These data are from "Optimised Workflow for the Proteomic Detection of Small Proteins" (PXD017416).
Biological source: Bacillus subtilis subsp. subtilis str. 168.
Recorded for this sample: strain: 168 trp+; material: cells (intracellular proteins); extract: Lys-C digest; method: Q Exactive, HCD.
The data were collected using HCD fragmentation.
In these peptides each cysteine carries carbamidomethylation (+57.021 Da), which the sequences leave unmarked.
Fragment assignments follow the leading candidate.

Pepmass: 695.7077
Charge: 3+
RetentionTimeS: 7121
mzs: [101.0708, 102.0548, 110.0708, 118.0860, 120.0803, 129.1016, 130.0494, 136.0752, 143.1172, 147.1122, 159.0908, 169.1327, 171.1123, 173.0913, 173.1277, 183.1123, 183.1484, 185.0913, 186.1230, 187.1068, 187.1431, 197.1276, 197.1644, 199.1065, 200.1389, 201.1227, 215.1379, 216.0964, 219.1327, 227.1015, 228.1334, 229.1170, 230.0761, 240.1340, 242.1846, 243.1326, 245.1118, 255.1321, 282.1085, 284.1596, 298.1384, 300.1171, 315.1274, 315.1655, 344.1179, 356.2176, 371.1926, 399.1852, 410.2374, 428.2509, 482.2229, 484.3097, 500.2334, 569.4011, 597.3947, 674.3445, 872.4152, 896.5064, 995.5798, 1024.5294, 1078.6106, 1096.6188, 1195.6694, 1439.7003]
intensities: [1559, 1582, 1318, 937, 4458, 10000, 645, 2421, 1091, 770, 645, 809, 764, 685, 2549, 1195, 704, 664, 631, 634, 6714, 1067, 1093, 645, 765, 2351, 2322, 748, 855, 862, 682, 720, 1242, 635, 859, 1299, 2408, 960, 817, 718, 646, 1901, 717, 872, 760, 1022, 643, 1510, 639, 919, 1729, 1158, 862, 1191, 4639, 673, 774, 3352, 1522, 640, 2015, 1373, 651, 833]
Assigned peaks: y1 +V (118.0860), y2 +T (219.1327), b2 +KL (242.1846), b4 +LE (484.3097), b5 +I (597.3947), b8 +PSD (896.5064), b9 +V (995.5798), b10 +T (1096.6188), y2-H2O (201.1227), y3-H2O (315.1655), y8-H2O (872.4152), b3-H2O(2+) (169.1327), b10-H2O (1078.6106), a5 (569.4011), internal PSD-H2O (282.1085), internal PSD (300.1171), internal NDN (344.1179), internal LLE (356.2176), internal PSDV (399.1852), internal VTLN (428.2509), internal PSDVT (500.2334), imm. E (102.0548)
Proposed peptide: KLLEIPSDVTVTLNDNNTV [0.99]
Chemical formula: C90H153N23O33
Calculated monoisotopic mass: 2084.1001 Da
Precursor error: +0.6 ppm
From protein: Large ribosomal subunit protein uL6 (rplF, P46898)
Residues: 7-25
Measured neutral mass: 2084.101 Da
Peptide ends: one end was not made by the enzyme
Residues whose order the peaks leave open: K1-L2, L3-E4, P6-D8, V11-N17